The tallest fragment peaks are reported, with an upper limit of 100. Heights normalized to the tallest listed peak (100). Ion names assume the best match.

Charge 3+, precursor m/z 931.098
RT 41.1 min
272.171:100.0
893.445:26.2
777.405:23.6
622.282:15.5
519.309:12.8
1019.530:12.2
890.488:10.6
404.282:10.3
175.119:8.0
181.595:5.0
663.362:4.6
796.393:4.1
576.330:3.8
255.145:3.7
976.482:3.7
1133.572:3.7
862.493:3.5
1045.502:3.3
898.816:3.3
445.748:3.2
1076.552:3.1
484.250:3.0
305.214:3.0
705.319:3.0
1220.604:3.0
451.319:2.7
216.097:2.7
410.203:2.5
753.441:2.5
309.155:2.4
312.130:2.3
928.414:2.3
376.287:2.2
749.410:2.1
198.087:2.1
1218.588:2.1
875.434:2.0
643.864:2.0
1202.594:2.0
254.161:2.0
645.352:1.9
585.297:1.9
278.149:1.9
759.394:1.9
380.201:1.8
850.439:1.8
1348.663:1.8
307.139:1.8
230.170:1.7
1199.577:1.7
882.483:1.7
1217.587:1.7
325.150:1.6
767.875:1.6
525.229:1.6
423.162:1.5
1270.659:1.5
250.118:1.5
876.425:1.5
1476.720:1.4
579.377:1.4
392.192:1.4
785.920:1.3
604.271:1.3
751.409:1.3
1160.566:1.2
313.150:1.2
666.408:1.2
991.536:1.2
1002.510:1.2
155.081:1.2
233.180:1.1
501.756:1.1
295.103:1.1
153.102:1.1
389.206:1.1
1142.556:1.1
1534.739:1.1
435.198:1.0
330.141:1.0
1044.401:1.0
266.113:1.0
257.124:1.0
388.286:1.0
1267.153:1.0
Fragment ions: 175.119 -> y1 | 272.171 -> y2 | 484.250 -> y4 | 585.297 -> y5 | 796.393 -> y7 | 893.445 -> y8 | 404.282 -> b1 | 519.309 -> b2 | 576.330 -> b3 | 663.362 -> b4 | 777.405 -> b5 | 890.488 -> b6 | 1019.530 -> b7 | 1076.552 -> b8 | 1133.572 -> b9 | 1220.604 -> b10 | 1348.663 -> b11 | 1476.720 -> b12 | 254.161 -> y2-H2O | 255.145 -> y2-NH3 | 875.434 -> y8-H2O | 876.425 -> y8-NH3 | 976.482 -> y9-H3PO4 | 1160.566 -> y11-H3PO4 | 1217.587 -> y12-H3PO4 | 645.352 -> b4-H2O | 759.394 -> b5-H2O | 1002.510 -> b7-NH3 | 1202.594 -> b10-H2O | 376.287 -> a1 | 749.410 -> a5 | 862.493 -> a6 | 991.536 -> a7 | 155.081 -> int GP | 198.087 -> int SQ-H2O | 216.097 -> int SQ | 257.124 -> int QQ | 309.155 -> int PPN | 313.150 -> int PNT | 330.141 -> int GGSQ | 410.203 -> int PPNT | 525.229 -> int PNTPD | 622.282 -> int PPNTPD | 305.214 -> intact tag | 1218.588 -> y12-H3PO4 iso1
First choice: [+304.2071]-VDGSNLEGGSQQGPST[+79.9663]PPNTPDPR [probable] or [+304.2071]-VDGSNLEGGSQQGPS[+79.9663]TPPNTPDPR [unlikely]
Positional isomers that this scan does not fully resolve.
Monoisotopic mass: 2790.2782 Da
Explained intensity: 81%
Precursor neutral mass: 2790.272 Da

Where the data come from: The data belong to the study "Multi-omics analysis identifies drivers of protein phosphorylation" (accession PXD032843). Sample organism: Mus musculus. Urea lysis, reduction/alkylation, Lys-C/trypsin digestion, TMT16plex (heart, kidney) or TMT11plex (liver) labelling with pooled reference channel, Fe-NTA phosphopeptide enrichment; nanoLC on Orbitrap Eclipse/Lumos, SPS-MS3, FAIMS. Experimental condition: strain: Collaborative Cross strains (mixed in multiplex); material: heart; treatment: fasted 6 hours; extract: Fe-NTA phosphopeptide enrichment; multiplexed samples: male and female mice of 58 Collaborative Cross strains plus pooled reference. Proteolysis: trypsin. Ion dissociation was performed by HCD.